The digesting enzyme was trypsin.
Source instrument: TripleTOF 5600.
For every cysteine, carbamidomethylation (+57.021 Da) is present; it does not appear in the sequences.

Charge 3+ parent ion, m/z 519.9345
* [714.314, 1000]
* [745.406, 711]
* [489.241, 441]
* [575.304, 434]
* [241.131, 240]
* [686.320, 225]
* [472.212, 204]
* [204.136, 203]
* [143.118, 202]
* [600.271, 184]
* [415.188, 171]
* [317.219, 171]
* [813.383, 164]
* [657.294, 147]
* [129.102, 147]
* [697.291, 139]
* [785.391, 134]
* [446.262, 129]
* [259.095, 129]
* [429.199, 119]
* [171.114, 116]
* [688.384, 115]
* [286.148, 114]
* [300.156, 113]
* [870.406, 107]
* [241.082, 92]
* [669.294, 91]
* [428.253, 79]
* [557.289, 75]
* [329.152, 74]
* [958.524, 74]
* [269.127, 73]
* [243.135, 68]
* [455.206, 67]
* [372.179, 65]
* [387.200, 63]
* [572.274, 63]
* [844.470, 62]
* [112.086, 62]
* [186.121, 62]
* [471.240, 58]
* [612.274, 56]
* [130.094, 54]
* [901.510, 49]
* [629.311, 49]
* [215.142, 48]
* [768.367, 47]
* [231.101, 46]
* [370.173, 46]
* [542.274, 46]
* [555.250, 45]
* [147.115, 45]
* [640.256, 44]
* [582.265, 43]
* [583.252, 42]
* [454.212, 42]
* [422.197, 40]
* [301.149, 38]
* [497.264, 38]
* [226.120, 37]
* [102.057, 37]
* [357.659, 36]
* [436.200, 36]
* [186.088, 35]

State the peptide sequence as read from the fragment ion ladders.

Neutral precursor mass: 1556.782 Da, from m/z 519.9345 at charge 3+.

For the y series, read from the C-terminus and start from water plus a proton (19.018):
y1 147.115: +128.097 = K
y2 204.136: +57.021 = G
y3 317.219: +113.083 = L/I
y4 446.262: +129.043 = E
y5 575.304: +129.042 = E
y6 688.384: +113.080 = L/I
y7 745.406: +57.022 = G
y8 844.470: +99.064 = V
y9 901.510: +57.040 = G
y10 958.524: +57.014 = G
Mass difference, last y ion to MH+: 599.26 = residues not identified by this step

Take a proton (1.007) as the start and read the b series from the N-terminus:
b2 286.148: +285.141 = a mass that would fit E + R, or V + W
b3 415.188: +129.040 = E
b4 472.212: +57.024 = G
b5 600.271: +128.059 = Q
b6 657.294: +57.023 = G
b7 714.314: +57.020 = G
b8 813.383: +99.069 = V
b9 870.406: +57.023 = G

Putting the steps together: <gap 285.141>EGQGGVGLEELGK. This is not a full sequence. Mass does not tell L from I, so L stands for either.

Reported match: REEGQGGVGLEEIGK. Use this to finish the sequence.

285.141 Da is RE, whose residues add up to 285.144.
Peptide mass: 1556.779 Da (calculated).

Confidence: almost certain
Assigned peaks: immonium R-NH3 at 112.086 | y1-H2O at 129.102 | int. GL-CO at 143.118 | y1 at 147.115 | int. GL at 171.114 | int. GQ at 186.088 | y2-H2O at 186.121 | y2 at 204.136 | int. LE at 243.135 | b2-NH3 at 269.127 | b2 at 286.148 | int. GLE at 300.156 | y3 at 317.219 | b6++ at 329.152 | b7++ at 357.659 | int. LEE at 372.179 | a3 at 387.200 | b3 at 415.188 | y4-H2O at 428.253 | int. GLEE at 429.199 | y4 at 446.262 | b4-H2O at 454.212 | b4 at 472.212 | y5-H2O at 557.289 | a5 at 572.274 | y5 at 575.304 | b5-H2O at 582.265 | b5-NH3 at 583.252 | b5 at 600.271 | b12-H2O++ at 612.274 | b6 at 657.294 | a7 at 686.320 | y6 at 688.384 | b7-NH3 at 697.291 | b7 at 714.314 | y7 at 745.406 | a8 at 785.391 | b8 at 813.383 | y8 at 844.470 | b9 at 870.406 | y9 at 901.510 | y10 at 958.524